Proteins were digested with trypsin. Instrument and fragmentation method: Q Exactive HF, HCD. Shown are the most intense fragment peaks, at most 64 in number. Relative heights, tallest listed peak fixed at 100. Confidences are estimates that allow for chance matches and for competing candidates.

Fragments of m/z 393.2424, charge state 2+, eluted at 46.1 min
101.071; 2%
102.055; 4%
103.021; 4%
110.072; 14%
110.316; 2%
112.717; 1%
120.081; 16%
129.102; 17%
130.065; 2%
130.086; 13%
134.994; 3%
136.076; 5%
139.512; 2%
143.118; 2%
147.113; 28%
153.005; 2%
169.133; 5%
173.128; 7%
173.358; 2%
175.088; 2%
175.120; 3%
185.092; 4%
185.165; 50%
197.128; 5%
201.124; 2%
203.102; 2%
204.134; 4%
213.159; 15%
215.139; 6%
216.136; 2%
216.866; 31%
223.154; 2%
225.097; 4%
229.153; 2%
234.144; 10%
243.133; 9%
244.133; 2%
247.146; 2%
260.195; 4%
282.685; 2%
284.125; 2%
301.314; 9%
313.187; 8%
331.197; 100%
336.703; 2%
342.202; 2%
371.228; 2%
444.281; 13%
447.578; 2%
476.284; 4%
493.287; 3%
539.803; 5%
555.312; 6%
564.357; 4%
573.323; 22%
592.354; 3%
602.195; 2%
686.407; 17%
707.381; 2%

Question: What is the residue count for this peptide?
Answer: It contains 7 residues.

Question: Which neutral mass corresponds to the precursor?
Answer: Result 784.470 Da; calc: (m/z − 1.00728) × 2.

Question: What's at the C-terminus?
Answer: K (lysine).

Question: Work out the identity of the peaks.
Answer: 147.113 = y1 +K; 234.144 = y2 +S; 331.197 = y3 +P; 444.281 = y4 +I; 573.323 = y5 +E; 686.407 = y6 +L; 213.159 = b2 +VL; 342.202 = b3 +E; 129.102 = y1-H2O; 130.086 = y1-NH3; 216.136 = y2-H2O; 313.187 = y3-H2O; 555.312 = y5-H2O; 185.165 = a2; 185.092 = int. PS; 215.139 = int. LE-CO; 243.133 = int. LE; 102.055 = E immonium

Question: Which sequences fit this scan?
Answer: VLEIPSK
Confidence: very high, 99%
Lower-ranked matches: none found